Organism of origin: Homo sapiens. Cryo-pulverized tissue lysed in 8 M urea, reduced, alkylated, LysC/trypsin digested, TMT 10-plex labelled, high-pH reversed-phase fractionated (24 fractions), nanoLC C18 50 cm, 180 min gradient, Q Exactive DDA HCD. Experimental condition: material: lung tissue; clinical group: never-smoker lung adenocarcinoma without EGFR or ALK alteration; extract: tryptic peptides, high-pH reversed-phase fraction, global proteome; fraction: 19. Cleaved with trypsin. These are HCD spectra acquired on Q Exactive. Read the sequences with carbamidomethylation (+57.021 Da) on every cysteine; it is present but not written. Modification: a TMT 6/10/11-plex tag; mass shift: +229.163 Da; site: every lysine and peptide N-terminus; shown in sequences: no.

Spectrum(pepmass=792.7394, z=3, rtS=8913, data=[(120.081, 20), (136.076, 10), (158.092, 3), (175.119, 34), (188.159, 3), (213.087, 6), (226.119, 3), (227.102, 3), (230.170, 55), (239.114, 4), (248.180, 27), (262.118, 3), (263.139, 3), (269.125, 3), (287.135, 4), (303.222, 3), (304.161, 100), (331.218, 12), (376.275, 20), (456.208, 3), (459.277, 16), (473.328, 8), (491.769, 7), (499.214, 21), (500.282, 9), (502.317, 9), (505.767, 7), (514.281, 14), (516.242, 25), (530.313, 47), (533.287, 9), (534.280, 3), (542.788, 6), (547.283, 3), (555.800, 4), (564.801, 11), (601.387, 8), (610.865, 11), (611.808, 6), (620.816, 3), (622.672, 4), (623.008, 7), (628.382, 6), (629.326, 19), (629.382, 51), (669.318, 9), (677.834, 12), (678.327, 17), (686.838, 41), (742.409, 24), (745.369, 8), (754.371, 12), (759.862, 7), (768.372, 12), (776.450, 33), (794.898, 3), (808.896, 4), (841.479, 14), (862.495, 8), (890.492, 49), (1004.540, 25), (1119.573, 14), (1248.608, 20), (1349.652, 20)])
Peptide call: TQAVFNHTEDYVLLPDER [near certain]
Modifications: only the fixed ones | Theoretical neutral mass: 2375.1960 Da | Precursor mass error: +0.1 ppm | Cleavages seen: 16 of 17 | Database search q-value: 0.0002 | From protein: Cleavage stimulation factor subunit 1 (CSTF1, Q05048) | Residues: 357-374 | Taxon: Homo sapiens | Observed mass: 2375.196 Da | Order not fixed by the main ion series: P15-D16
Matched peaks: F immonium 120.081, Y immonium 136.076, y1-NH3 158.092, y1 175.119, PD internal 213.087, cleaved tag 230.170, HT internal 239.114, FN internal 262.118, YV internal 263.139, y2-NH3 287.135, a1 303.222, y2 304.161, b1 331.218, b2 459.277, y4-NH3 499.214, a3 502.317, b7-NH3++ 505.767, b7++ 514.281, y4 516.242, b3 530.313, b8-H2O++ 555.800, b8++ 564.801, a4 601.387, b9-NH3++ 620.816, y5 629.326, b4 629.382, b10-H2O++ 677.834, b10-NH3++ 678.327, b10++ 686.838, y6 742.409, b11-NH3++ 759.862, b11++ 768.372, b5 776.450, b12-H2O++ 808.896, y7 841.479, a6 862.495, b6 890.492, y8 1004.540, y9 1119.573, y10 1248.608, y11 1349.652